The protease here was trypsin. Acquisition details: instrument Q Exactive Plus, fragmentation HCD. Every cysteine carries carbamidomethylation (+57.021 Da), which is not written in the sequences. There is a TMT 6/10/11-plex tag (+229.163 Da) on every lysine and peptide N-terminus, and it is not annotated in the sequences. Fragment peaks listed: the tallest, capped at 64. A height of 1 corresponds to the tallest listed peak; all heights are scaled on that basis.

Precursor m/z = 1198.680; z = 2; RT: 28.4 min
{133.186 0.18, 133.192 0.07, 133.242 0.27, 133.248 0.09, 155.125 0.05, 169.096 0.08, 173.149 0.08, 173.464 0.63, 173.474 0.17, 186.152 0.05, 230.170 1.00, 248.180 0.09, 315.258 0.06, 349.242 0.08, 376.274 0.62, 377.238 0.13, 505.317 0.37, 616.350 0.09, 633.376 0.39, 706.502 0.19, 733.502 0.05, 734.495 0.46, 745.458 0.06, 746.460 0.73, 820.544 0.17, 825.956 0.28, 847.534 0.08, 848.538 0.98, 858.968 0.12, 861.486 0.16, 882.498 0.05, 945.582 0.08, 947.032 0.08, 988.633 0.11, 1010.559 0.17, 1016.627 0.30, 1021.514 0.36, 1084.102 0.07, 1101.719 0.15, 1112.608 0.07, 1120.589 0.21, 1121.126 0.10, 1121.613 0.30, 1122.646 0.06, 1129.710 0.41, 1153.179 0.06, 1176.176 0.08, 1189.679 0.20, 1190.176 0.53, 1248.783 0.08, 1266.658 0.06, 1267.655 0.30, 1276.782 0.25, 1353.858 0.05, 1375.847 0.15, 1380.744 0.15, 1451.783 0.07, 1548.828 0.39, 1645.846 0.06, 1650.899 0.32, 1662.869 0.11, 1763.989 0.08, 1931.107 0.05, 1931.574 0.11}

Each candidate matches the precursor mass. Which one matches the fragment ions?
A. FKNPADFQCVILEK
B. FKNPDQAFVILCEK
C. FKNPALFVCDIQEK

Answer: C (FKNPALFVCDIQEK).

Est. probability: 0.99
Peaks accounted for: 230.170 tag ion, 848.538 b(3), 746.460 y(4), 376.274 y(1), 1190.176 precursor-17^2+, 734.495 b(2), 1129.710 b(6), 633.376 y(3), 1548.828 y(11), 505.317 y(2), 1021.514 y(6), 1650.899 b(10), 1267.655 y(8), 1016.627 b(5), 825.956 b(10)^2+, 1276.782 b(7), 1120.589 y(7), 1189.679 precursor-18^2+, 706.502 a(2), 820.544 a(3), 1010.559 y(13)^2+, 861.486 y(5), 1380.744 y(9), 1375.847 b(8), 1101.719 a(6), 377.238 b(1), 1662.869 y(12), 988.633 a(5), 616.350 y(3)-17, 1248.783 a(7), 1763.989 b(11), 945.582 b(4), 169.096 int(PA), 349.242 a(1), 1451.783 y(10), 1645.846 y(12)-17, 882.498 b(11)^2+